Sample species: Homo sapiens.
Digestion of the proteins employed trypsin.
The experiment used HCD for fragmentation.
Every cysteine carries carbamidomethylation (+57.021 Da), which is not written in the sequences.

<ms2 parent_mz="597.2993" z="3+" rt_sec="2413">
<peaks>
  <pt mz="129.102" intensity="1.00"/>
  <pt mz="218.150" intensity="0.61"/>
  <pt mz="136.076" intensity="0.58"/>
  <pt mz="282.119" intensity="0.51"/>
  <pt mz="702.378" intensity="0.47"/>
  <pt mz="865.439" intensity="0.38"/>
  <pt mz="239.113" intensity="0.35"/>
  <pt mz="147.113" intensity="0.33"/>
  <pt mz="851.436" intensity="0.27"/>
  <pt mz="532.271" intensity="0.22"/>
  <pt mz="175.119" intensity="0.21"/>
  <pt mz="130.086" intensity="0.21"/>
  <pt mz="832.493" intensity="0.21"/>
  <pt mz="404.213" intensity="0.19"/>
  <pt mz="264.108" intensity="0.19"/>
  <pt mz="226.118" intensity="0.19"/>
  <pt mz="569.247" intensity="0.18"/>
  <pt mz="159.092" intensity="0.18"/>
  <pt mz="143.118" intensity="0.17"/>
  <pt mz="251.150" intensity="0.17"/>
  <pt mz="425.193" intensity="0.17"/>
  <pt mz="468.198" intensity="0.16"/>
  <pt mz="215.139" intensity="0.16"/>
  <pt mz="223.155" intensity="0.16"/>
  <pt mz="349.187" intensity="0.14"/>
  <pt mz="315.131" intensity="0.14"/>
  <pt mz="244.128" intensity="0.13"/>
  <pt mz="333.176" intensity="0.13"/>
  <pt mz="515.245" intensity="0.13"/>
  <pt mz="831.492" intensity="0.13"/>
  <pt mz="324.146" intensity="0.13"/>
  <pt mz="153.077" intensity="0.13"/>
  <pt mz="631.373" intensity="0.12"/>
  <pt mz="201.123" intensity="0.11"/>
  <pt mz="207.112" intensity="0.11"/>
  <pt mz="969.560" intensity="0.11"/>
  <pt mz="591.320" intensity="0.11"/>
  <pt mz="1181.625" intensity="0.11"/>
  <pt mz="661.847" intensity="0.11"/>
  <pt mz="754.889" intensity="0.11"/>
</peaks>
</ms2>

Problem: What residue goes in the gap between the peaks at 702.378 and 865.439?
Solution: With a residue mass of 163.063, tyrosine (Y) matches the gap of 163.061.

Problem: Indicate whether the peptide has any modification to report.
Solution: Yes, list carbamylation on the N-terminus.

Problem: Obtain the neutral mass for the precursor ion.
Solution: 1788.876 Da, calculated as (m/z − 1.00728) × 3.

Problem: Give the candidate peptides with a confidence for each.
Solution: [Carbamyl]-THWTLDKYGIQADAK (prob. 0.99)

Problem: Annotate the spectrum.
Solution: y1 at 147.113, y2 at 218.150, y3 at 333.176, y4 at 404.213, y5 at 532.271, y7 at 702.378, y8 at 865.439, y12^2 at 661.847, y13^2 at 754.889, b2 at 282.119, b3 at 468.198, b4 at 569.247, y1-H2O at 129.102, y1-NH3 at 130.086, y2-NH3 at 201.123, y5-NH3 at 515.245, b2-H2O at 264.108, int. TL at 215.139, int. DK at 244.128, int. QAD at 315.131, int. HW at 324.146, int. KYG at 349.187, int. HWT at 425.193, Y immonium at 136.076, W immonium at 159.092

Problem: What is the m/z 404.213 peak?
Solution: That peak, m/z 404.213, is y4: the last 4 residues (ADAK), charge 1+.

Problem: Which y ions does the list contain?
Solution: y1, y2, y3, y4, y5, y7, y8, y12 and y13.